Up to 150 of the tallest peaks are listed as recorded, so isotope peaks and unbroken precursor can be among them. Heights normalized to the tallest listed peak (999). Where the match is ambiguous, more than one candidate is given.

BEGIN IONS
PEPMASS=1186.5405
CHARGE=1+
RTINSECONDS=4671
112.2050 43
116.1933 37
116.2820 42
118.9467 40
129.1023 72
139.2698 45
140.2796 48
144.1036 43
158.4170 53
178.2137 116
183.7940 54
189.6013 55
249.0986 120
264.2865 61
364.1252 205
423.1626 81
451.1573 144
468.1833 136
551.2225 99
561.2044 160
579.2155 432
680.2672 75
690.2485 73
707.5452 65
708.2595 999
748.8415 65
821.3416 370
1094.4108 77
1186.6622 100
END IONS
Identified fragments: b2 = 249.0986; b3 = 364.1252; a4 = 423.1626; b4 = 451.1573; HDSQ internal = 468.1833; a5 = 551.2225; b5-H2O = 561.2044; b5 = 579.2155; a6 = 680.2672; b6-H2O = 690.2485; b6 = 708.2595; b7 = 821.3416
ID: (-17.03)-QHDSQELLSF (0.99)
Theoretical neutral mass: 1185.5302 Da; Bonds covered: 6 of 9; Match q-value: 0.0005; Protein: Ubiquitin carboxyl-terminal hydrolase 11 (USP11, P51784); Location: 398-407; Residues the ladder does not order: Q1-H2, L8-F10

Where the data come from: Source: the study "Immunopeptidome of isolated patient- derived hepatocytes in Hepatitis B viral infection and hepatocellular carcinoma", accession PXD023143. The sample was sourced from Homo sapiens. Digestion enzyme: none used. Tandem mass spectra were obtained on Orbitrap Fusion Lumos by means of HCD fragmentation.